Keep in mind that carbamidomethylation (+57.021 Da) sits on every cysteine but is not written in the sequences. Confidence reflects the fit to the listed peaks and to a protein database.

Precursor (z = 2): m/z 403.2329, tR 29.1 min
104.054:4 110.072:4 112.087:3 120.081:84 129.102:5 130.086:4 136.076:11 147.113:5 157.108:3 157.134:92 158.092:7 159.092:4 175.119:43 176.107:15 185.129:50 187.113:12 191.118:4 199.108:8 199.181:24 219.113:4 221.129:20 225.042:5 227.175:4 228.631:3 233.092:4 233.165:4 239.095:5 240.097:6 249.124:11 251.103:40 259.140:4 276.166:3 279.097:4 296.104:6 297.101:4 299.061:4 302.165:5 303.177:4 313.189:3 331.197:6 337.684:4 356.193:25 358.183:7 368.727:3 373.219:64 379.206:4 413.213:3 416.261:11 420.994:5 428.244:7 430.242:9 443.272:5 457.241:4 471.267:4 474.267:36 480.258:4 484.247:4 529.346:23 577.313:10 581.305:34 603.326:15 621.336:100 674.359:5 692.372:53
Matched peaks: 112.087 imm R-NH3 | 120.081 imm F | 157.108 y_1-H2O | 157.134 a_2 | 158.092 y_1-NH3 | 175.119 y_1 | 185.129 b_2 | 191.118 internal-AF-CO | 199.108 internal-TP | 219.113 internal-AF | 221.129 internal-FT-CO | 228.631 y_4-H2O++ | 249.124 internal-FT | 259.140 y_2-NH3 | 276.166 y_2 | 302.165 y_5-H2O++ | 337.684 y_6-H2O++ | 356.193 y_3-NH3 | 373.219 y_3 | 457.241 y_4-NH3 | 474.267 y_4 | 603.326 y_5-H2O | 621.336 y_5 | 674.359 y_6-H2O | 692.372 y_6
Putative IDs:
1. LAFTPTR (almost certain)
Calculated monoisotopic mass: 804.4494 Da
Precursor mass error: +2.3 ppm
Bond coverage: 6 of 6
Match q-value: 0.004
Observed mass: 804.451 Da
Stretches of unproven order: none

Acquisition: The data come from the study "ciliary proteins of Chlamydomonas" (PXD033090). In terms of species, the sample is from Chlamydomonas reinhardtii. Conditions of this sample: strain: 21gr (CC-1690, mt+); genotype: wild type; material: cilia. Digestion was done with trypsin. Spectra from Q Exactive HF, fragmentation method HCD.